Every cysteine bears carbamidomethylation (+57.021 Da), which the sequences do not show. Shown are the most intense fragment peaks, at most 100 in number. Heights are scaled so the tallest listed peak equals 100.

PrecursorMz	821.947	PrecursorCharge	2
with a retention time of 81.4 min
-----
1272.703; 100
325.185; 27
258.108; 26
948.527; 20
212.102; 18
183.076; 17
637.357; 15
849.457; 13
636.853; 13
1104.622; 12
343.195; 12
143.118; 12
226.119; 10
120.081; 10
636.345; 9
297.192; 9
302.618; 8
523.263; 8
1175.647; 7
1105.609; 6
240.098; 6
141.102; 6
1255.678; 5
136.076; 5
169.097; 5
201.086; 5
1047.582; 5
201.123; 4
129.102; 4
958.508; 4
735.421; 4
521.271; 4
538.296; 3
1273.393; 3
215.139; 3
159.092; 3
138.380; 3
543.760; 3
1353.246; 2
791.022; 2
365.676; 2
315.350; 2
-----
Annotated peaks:
F immonium: 120.081
internal PA-CO: 141.102
internal PA: 169.097
b2-H2O+: 183.076
b2+: 201.086
internal IS: 201.123
internal PAG: 226.119
b3-H2O+: 240.098
b3+: 258.108
internal PAGV: 325.185
b6-H2O+: 521.271
y5+: 523.263
internal PAGVVN: 538.296
y6+: 636.345
y13++: 636.853
y13++ 13C: 637.357
y7+: 735.421
y8+: 849.457
y9+: 948.527
y10+: 1047.582
y11+: 1104.622
y12+: 1175.647
y13-NH3+: 1255.678
y13+: 1272.703
Ranked matches:
- EAGIPAGVVNVISGFGR - near certain
PTMs: none
Elemental formula: C73H119N21O22
Theoretical neutral mass: 1641.8839 Da
Matched intensity: 77%
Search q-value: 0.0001
Taxon: Aspergillus brasiliensis
Precursor neutral mass: 1641.879 Da

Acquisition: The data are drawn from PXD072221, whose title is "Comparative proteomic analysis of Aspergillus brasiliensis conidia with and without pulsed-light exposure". The biological material was derived from Aspergillus brasiliensis CBS 101740. Shotgun proteomics compared Aspergillus brasiliensis conidia exposed to a high-fluence pulsed-light treatment (xenon lamp) with untreated conidia, to assess molecular alterations such as oxidative damage. Four biological replicates per condition, label-free. Recorded for this sample: strain: CBS 101740; material: conidia; treatment: pulsed light; dose: 1.24 J/cm2. Proteolytic enzyme: trypsin. The measurements were made on Q Exactive HF.